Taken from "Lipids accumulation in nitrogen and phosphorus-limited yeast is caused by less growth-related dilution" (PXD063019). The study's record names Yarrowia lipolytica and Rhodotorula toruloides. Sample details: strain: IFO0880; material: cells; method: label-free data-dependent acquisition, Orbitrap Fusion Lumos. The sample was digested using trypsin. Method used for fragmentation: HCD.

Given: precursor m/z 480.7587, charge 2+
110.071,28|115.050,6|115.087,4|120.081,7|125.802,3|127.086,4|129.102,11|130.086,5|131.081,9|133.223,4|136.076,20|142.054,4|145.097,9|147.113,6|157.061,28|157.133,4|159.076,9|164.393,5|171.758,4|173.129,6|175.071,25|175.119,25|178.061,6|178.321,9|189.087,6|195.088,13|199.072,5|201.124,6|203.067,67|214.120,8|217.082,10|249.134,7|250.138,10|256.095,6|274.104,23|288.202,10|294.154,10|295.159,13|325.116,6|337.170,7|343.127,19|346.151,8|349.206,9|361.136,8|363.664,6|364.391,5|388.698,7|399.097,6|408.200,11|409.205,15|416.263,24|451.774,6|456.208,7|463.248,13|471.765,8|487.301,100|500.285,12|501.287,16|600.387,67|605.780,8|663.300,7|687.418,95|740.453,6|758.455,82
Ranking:
* SDASLAQIR (80%)
* SDASLAQLR (20%)
Leucine and isoleucine cannot be told apart here.
Labelled peaks (top candidate): {"int(AS-28)": 131.081, "int(AS)": 159.076, "int(SL-28)": 173.129, "a(2)": 175.071, "y(1)": 175.119, "int(SL)": 201.124, "b(2)": 203.067, "b(3)-18": 256.095, "b(3)": 274.104, "y(2)": 288.202, "b(4)-18": 343.127, "b(4)": 361.136, "y(3)": 416.263, "b(5)-18": 456.208, "y(4)": 487.301, "y(5)": 600.387, "y(6)": 687.418, "y(7)": 758.455}